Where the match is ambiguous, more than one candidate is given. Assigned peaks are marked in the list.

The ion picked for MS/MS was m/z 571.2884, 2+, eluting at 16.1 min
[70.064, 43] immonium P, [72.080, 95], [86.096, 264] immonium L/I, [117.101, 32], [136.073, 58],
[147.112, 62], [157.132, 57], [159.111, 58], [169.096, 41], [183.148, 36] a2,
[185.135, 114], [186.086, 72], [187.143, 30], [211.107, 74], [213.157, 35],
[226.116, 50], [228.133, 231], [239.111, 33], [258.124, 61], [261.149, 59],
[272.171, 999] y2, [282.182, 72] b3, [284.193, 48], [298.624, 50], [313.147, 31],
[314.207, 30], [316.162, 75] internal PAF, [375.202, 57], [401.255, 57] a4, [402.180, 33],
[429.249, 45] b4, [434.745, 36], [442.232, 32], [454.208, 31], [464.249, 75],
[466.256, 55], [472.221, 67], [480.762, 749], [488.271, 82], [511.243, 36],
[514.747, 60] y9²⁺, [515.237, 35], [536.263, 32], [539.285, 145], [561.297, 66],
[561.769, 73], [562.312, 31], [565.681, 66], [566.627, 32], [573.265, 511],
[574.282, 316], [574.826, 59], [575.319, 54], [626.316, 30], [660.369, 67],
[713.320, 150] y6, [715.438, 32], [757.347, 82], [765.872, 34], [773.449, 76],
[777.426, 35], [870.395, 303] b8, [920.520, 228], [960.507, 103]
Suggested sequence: IPAFPNDDPR (0.75)

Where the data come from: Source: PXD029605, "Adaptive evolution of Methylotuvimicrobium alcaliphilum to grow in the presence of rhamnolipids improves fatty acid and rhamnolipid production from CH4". Organism: Methylotuvimicrobium alcaliphilum 20Z. Protein cleavage by trypsin. Data acquired on 6550 iFunnel Q-TOF LC/MS.